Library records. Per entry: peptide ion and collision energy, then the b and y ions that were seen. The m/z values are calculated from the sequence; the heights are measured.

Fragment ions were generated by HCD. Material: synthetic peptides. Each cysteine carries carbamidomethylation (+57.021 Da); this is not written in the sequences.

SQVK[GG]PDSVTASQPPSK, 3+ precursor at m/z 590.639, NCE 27
147.11 [0.020] (y(1))
216.10 [0.640] (b(2))
234.14 [0.010] (y(2))
315.17 [0.180] (b(3))
322.17 [0.010] (y(6)++)
331.20 [0.040] (y(3))
357.69 [0.010] (y(7)++)
408.22 [0.110] (y(8)++)
428.25 [0.630] (y(4))
428.71 [0.030] (b(7)++)
478.25 [0.060] (b(8)++)
528.77 [0.060] (b(9)++)
556.31 [0.070] (y(5))
557.30 [0.200] (b(4))
564.29 [0.020] (b(10)++)
607.31 [0.140] (y(12)++)
607.80 [0.100] (b(11)++)
643.34 [0.630] (y(6))
714.38 [0.570] (y(7))
728.38 [0.280] (y(13)++)
768.89 [0.030] (b(14)++)
769.38 [0.060] (b(6))
777.91 [0.140] (y(14)++)
815.43 [1.000] (y(8))
856.42 [0.140] (b(7))
914.49 [0.040] (y(9))
955.48 [0.160] (b(8))
1001.53 [0.030] (y(10))
1056.53 [0.020] (b(9))
1213.61 [0.210] (y(12))
1214.60 [0.120] (b(11))

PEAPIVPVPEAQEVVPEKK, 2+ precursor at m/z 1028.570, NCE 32
227.10 [0.200] (b(2))
275.21 [0.060] (y(2))
298.14 [0.580] (b(3))
395.19 [0.090] (b(4))
501.30 [0.380] (y(4))
508.28 [0.390] (b(5))
600.37 [0.080] (y(5))
607.34 [0.630] (b(6))
627.34 [0.100] (y(11)++)
699.44 [0.030] (y(6))
704.40 [0.040] (b(7))
725.40 [0.130] (y(13)++)
774.94 [0.070] (y(14)++)
803.47 [0.080] (b(8))
828.48 [0.020] (y(7))
880.00 [0.130] (y(16)++)
915.52 [0.070] (y(17)++)
1027.58 [0.050] (y(9))
1029.56 [0.090] (b(10))
1253.67 [0.330] (y(11))
1352.74 [0.030] (y(12))
1449.79 [1.000] (y(13))
1548.86 [0.090] (y(14))
1555.84 [0.030] (b(15))
1759.00 [0.030] (y(16))

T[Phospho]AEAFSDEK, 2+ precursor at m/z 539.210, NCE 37
147.11 [0.320] (y(1))
253.06 [0.030] (b(2))
276.16 [0.570] (y(2))
313.15 [0.040] (y(5)++)
382.10 [0.030] (b(3))
391.18 [0.250] (y(3))
478.21 [0.540] (y(4))
625.28 [0.470] (y(5))
696.32 [1.000] (y(6))
825.36 [0.380] (y(7))
896.40 [0.320] (y(8))

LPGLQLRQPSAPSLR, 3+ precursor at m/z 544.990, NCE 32
175.12 [0.050] (y(1))
211.14 [0.040] (b(2))
236.65 [0.020] (y(4)++)
268.17 [0.061] (b(3))
364.21 [0.030] (y(7)++)
453.78 [0.010] (b(8)++)
472.29 [0.101] (y(4))
506.29 [0.061] (y(9)++)
509.31 [0.010] (b(5))
543.32 [0.040] (y(5))
562.83 [0.121] (y(10)++)
626.86 [0.242] (y(11)++)
630.36 [0.040] (y(6))
683.40 [0.172] (y(12)++)
711.91 [1.000] (y(13)++)
727.41 [0.091] (y(7))
760.44 [0.575] (y(14)++)
855.47 [0.020] (y(8))

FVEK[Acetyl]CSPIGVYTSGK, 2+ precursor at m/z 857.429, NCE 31
147.11 [0.060] (y(1))
204.13 [0.110] (y(2))
247.14 [0.400] (b(2))
291.17 [0.320] (y(3))
376.19 [0.130] (b(3))
392.21 [0.310] (y(4))
461.26 [0.020] (y(9)++)
546.29 [0.210] (b(4))
555.28 [0.810] (y(5))
654.35 [0.110] (y(6))
669.84 [0.090] (y(12)++)
706.32 [0.060] (b(5))
711.37 [0.600] (y(7))
824.45 [0.100] (y(8))
921.50 [1.000] (y(9))
1008.54 [0.810] (y(10))
1060.51 [0.020] (b(9))
1159.58 [0.020] (b(10))
1168.57 [0.760] (y(11))
1338.67 [0.220] (y(12))
1467.71 [0.180] (y(13))

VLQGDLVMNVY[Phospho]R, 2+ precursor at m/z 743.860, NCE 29
175.12 [0.290] (y(1))
213.16 [0.270] (b(2))
341.22 [0.110] (b(3))
418.15 [0.110] (y(2))
513.27 [0.100] (b(5))
517.22 [0.100] (y(3))
631.26 [0.300] (y(4))
637.78 [0.240] (y(10)++)
762.30 [1.000] (y(5))
861.37 [0.550] (y(6))
974.45 [0.500] (y(7))
1089.48 [0.180] (y(8))
1146.50 [0.950] (y(9))

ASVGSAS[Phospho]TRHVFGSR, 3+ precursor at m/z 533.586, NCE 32
159.08 [0.400] (b(2))
175.12 [0.100] (y(1))
258.14 [0.030] (b(3))
315.17 [0.050] (b(4))
319.17 [0.080] (y(3))
402.20 [0.020] (b(5))
429.74 [0.040] (y(7)++)
466.24 [0.200] (y(4))
480.26 [0.340] (y(8)++)
563.76 [0.050] (y(9)++)
565.31 [0.070] (y(5))
642.80 [0.120] (y(11)++)
671.31 [1.000] (y(12)++)
702.37 [0.140] (y(6))
720.84 [0.320] (y(13)++)
764.36 [0.110] (y(14)++)

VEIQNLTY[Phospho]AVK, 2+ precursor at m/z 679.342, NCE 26
147.11 [0.150] (y(1))
229.12 [1.000] (b(2))
246.18 [0.050] (y(2))
317.22 [0.090] (y(3))
342.20 [0.220] (b(3))
470.26 [0.110] (b(4))
508.74 [0.180] (y(8)++)
560.25 [0.160] (y(4))
565.29 [0.830] (y(9)++)
584.30 [0.080] (b(5))
629.81 [0.080] (y(10)++)
661.30 [0.570] (y(5))
697.39 [0.070] (b(6))
774.38 [0.280] (y(6))
798.44 [0.010] (b(7))
888.42 [0.860] (y(7))
1016.48 [0.140] (y(8))
1041.47 [0.010] (b(8))
1112.50 [0.050] (b(9))
1129.57 [0.460] (y(9))
1211.57 [0.030] (b(10))
1258.61 [0.040] (y(10))

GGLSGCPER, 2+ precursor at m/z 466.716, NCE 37
115.05 [0.040] (b(2))
175.12 [0.320] (y(1))
228.13 [0.100] (b(3))
281.13 [0.040] (y(4)++)
315.17 [0.040] (b(4))
353.15 [0.010] (y(6)++)
401.21 [0.350] (y(3))
561.24 [0.130] (y(4))
618.27 [0.530] (y(5))
705.30 [1.000] (y(6))
818.38 [0.040] (y(7))

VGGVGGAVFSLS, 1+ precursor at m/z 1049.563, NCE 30
157.10 [0.010] (b(2))
214.12 [0.080] (b(3))
219.13 [0.030] (y(2))
306.17 [0.020] (y(3))
313.19 [0.130] (b(4))
370.21 [0.050] (b(5))
427.23 [0.040] (b(6))
453.23 [0.390] (y(4))
498.27 [1.000] (b(7))
552.30 [0.260] (y(5))
597.34 [0.410] (b(8))
680.36 [0.110] (y(7))
737.38 [0.030] (y(8))
744.40 [0.130] (b(9))
831.44 [0.070] (b(10))
944.52 [0.040] (b(11))
950.49 [0.020] (y(11))

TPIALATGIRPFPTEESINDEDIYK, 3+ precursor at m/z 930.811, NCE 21
312.19 [0.333] (b(3))
383.23 [0.500] (b(4))
496.31 [0.500] (b(5))
567.35 [0.333] (b(6))
668.40 [0.167] (b(7))
896.40 [0.167] (y(7))
898.91 [0.167] (y(15)++)
976.97 [0.333] (y(16)++)
1062.02 [0.667] (y(18)++)
1112.54 [0.833] (y(19)++)
1148.06 [1.000] (y(20)++)
1204.60 [0.667] (y(21)++)
1240.12 [0.500] (y(22)++)
1241.13 [0.500] (b(23)++)